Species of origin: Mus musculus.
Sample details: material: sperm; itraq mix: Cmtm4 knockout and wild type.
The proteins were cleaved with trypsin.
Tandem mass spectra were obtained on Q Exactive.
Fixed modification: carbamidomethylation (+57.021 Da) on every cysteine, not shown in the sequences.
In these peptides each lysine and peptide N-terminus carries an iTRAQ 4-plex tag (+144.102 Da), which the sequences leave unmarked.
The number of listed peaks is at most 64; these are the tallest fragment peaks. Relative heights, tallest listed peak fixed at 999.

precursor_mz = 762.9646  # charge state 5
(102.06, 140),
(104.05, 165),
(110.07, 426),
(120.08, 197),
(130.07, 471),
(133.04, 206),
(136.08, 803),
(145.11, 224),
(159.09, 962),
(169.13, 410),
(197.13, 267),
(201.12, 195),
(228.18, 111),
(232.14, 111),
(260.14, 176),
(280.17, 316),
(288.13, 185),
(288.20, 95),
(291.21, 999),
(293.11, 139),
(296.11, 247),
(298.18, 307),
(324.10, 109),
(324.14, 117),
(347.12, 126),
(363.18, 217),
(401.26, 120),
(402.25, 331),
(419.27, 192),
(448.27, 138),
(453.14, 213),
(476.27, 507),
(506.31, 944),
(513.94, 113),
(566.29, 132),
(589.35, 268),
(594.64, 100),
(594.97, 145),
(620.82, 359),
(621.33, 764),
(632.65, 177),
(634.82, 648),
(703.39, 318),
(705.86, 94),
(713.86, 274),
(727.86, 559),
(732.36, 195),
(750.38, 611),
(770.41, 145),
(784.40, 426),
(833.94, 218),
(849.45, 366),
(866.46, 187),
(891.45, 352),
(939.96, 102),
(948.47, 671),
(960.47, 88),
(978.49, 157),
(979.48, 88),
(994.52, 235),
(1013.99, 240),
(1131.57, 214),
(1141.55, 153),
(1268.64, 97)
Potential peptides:
- SMLLNYQHHWIVDNMPVTWCYEVEDSQK	0.99
Mods: only the fixed ones | Elemental formula: C165[13C]6H252N42[15N]2O49S3 | Theoretical neutral mass: 3809.7884 Da | Explained intensity: 90% | Cleavages seen: 23 of 27 | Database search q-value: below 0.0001 | Protein's organism: Mus musculus | Measured neutral mass: 3809.787 Da | Order not shown by the fragments: P16-C20
Fragment ions:
| m/z | ion |
|---|---|
| 291.21 | y1 |
| 419.27 | y2 |
| 506.31 | y3 |
| 621.33 | y4 |
| 750.38 | y5 |
| 849.45 | y6 |
| 978.49 | y7 |
| 1141.55 | y8 |
| 232.14 | b1 |
| 363.18 | b2 |
| 476.27 | b3 |
| 589.35 | b4 |
| 703.39 | b5 |
| 866.46 | b6 |
| 994.52 | b7 |
| 1131.57 | b8 |
| 566.29 | b8++ |
| 1268.64 | b9 |
| 634.82 | b9++ |
| 727.86 | b10++ |
| 784.40 | b11++ |
| 833.94 | b12++ |
| 891.45 | b13++ |
| 594.64 | b13+++ |
| 948.47 | b14++ |
| 632.65 | b14+++ |
| 1013.99 | b15++ |
| 401.26 | y2-H2O |
| 402.25 | y2-NH3 |
| 732.36 | y5-H2O |
| 960.47 | y7-H2O |
| 939.96 | b14-NH3++ |
| 448.27 | a3 |
| 169.13 | internal PV-CO |
| 197.13 | internal PV |
| 201.12 | internal VT |
| 260.14 | internal TW-CO |
| 280.17 | internal PVT-H2O |
| 288.13 | internal TW |
| 293.11 | internal YE |
| 296.11 | internal CY-CO |
| 298.18 | internal PVT |
| 324.10 | internal CY |
| 324.14 | internal HW |
| 347.12 | internal WC |
| 453.14 | internal CYE |
| 102.06 | imm E |
| 104.05 | imm M |
| 110.07 | imm H |
| 133.04 | imm C(cam) |
| 136.08 | imm Y |
| 159.09 | imm W |
| 145.11 | tag ion |
| 594.97 | b13+++ isotope |